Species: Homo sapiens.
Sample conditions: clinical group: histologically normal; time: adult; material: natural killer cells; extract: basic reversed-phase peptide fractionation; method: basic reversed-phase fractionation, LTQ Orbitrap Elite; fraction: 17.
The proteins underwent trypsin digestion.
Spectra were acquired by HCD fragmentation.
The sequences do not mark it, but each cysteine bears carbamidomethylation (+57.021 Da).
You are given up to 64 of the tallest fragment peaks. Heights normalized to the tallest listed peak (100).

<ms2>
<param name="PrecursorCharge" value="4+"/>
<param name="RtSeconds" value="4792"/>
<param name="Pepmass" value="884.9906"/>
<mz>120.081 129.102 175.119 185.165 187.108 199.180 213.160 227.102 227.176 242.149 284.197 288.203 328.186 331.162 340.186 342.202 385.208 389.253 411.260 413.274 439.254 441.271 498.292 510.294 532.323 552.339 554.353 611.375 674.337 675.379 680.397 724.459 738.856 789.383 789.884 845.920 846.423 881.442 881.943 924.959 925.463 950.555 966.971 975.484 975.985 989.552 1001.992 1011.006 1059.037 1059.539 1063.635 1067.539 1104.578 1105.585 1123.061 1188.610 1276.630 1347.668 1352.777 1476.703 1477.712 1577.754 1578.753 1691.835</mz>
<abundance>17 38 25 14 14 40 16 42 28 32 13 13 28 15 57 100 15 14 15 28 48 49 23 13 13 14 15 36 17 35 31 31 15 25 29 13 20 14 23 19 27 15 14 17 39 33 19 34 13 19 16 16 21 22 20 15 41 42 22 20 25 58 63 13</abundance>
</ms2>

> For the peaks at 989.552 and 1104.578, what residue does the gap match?
The gap equals 115.026 and corresponds to aspartate (D), which has a residue mass of 115.027.

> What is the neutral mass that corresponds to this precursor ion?
Multiplying (m/z − 1.00728) by 4 gives a neutral mass of 3535.933 Da.

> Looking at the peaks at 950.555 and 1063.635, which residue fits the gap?
They sit 113.080 apart, and that matches leucine or isoleucine (L/I) (residue mass 113.084).

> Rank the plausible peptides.
LLDVIGLPELVIQLATSAITEAGDDWKSQATLR
Conf.: 0.99
Not ruled out: none

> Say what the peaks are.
{"y1": 175.119, "internal VI-CO": 185.165, "a2": 199.180, "internal VI": 213.160, "internal PE": 227.102, "b2": 227.176, "internal IQ": 242.149, "internal IGL": 284.197, "y2": 288.203, "internal LDV": 328.186, "internal ATSA": 331.162, "internal LPE": 340.186, "b3": 342.202, "internal DVIG": 385.208, "y3": 389.253, "a4": 413.274, "internal PELV": 439.254, "b4": 441.271, "internal PELVI": 552.339, "b5": 554.353, "b6": 611.375, "y12^2": 674.337, "y6": 675.379, "internal PELVIQ": 680.397, "b7": 724.459, "y13^2": 738.856, "y14^2": 789.383, "y14^2+i": 789.884, "y15^2": 845.920, "y15^2+i": 846.423, "y16^2": 881.442, "y16^2+i": 881.943, "y17^2": 924.959, "y17^2+i": 925.463, "b9": 950.555, "y18-NH3^2": 966.971, "y18^2": 975.484, "y8": 989.552, "y19-H2O^2": 1001.992, "y19^2": 1011.006, "y20-NH3^2": 1059.037, "y20-NH3^2+i": 1059.539, "b10": 1063.635, "y20^2": 1067.539, "y9": 1104.578, "y9+i": 1105.585, "y21-NH3^2": 1123.061, "y11": 1276.630, "y12": 1347.668, "y13": 1476.703, "y13+i": 1477.712, "y14": 1577.754, "y14+i": 1578.753}